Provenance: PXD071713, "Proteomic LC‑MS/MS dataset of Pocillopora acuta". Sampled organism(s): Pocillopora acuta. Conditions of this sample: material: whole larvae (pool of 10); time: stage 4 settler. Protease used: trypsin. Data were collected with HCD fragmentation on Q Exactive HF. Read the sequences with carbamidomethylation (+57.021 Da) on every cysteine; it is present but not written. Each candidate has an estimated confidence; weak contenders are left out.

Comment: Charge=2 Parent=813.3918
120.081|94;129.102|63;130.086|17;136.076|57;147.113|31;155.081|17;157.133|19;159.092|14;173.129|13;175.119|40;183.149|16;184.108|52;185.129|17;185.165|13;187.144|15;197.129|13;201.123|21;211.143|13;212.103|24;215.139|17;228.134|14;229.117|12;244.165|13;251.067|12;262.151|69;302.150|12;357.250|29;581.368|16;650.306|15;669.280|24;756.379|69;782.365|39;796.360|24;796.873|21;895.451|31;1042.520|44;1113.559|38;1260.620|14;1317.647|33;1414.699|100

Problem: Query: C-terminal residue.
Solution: The residue is arginine (R).

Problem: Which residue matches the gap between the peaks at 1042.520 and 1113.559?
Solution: That is a gap of 71.039, so it matches alanine (A) (residue mass 71.037).

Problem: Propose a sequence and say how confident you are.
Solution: NPPGFAFILYEDSR - strong, 90%

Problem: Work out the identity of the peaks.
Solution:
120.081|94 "F immonium";129.102|63 "unassigned";130.086|17 "unassigned";136.076|57 "Y immonium";147.113|31 "unassigned";155.081|17 "int(PG)";157.133|19 "unassigned";159.092|14 "unassigned";173.129|13 "unassigned";175.119|40 "y1";183.149|16 "unassigned";184.108|52 "a2";185.129|17 "unassigned";185.165|13 "unassigned";187.144|15 "unassigned";197.129|13 "unassigned";201.123|21 "unassigned";211.143|13 "unassigned";212.103|24 "b2";215.139|17 "unassigned";228.134|14 "unassigned";229.117|12 "unassigned";244.165|13 "unassigned";251.067|12 "unassigned";262.151|69 "y2";302.150|12 "int(PGF)";357.250|29 "unassigned";581.368|16 "unassigned";650.306|15 "unassigned";669.280|24 "y5";756.379|69 "y13^2";782.365|39 "y6";796.360|24 "unassigned";796.873|21 "unassigned";895.451|31 "y7";1042.520|44 "y8";1113.559|38 "y9";1260.620|14 "y10";1317.647|33 "y11";1414.699|100 "y12"

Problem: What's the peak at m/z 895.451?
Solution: Assignment for m/z 895.451: y7, i.e. the last 7 residues (ILYEDSR), charge 1+.

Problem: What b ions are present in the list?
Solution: b2.